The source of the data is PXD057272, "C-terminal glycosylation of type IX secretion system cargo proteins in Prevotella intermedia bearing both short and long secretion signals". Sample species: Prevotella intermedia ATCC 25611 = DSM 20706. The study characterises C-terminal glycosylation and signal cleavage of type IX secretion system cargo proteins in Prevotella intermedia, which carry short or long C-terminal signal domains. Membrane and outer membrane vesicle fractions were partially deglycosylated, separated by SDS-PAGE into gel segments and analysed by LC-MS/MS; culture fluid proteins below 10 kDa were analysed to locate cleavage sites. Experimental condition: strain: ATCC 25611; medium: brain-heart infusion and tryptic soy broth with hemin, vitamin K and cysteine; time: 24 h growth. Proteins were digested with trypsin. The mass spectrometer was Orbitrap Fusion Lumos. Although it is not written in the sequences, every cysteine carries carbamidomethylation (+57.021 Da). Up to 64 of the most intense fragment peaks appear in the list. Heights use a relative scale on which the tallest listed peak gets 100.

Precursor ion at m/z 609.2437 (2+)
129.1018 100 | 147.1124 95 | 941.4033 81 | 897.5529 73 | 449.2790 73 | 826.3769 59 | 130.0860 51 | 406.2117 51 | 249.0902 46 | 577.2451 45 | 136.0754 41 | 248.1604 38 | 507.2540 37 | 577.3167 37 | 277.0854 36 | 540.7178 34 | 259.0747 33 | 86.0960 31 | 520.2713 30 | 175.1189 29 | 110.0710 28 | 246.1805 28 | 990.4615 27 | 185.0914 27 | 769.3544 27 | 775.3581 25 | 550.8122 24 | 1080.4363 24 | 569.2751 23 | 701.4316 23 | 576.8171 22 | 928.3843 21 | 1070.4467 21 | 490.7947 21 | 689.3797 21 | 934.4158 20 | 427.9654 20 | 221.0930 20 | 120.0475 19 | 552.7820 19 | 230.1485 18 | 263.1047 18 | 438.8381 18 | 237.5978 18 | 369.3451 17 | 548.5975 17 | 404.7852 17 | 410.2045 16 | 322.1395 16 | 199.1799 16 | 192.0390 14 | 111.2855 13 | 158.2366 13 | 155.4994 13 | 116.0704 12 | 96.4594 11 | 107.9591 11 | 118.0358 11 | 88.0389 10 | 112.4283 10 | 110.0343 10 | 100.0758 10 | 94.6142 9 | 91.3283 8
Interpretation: M[Oxidation]EDGGE[Methyl]YCVK
Confidence: probable, 90%
Modified residues: oxidation on M1 and methylation on E6; Formula: C49H76N12O20S2; Bonds covered: 8 of 9; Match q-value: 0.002
Matched peaks: 129.1018 -> y1-H2O, 147.1124 -> y1, 941.4033 -> y8, 826.3769 -> y7, 130.0860 -> y1-NH3, 406.2117 -> y3, 249.0902 -> a2, 577.2451 -> precursor-CH4SO 2+, 136.0754 -> imm Y, 277.0854 -> b2, 259.0747 -> b2-H2O, 246.1805 -> y2, 769.3544 -> y6, 569.2751 -> y4, 1070.4467 -> y9, 120.0475 -> a1, 88.0389 -> imm D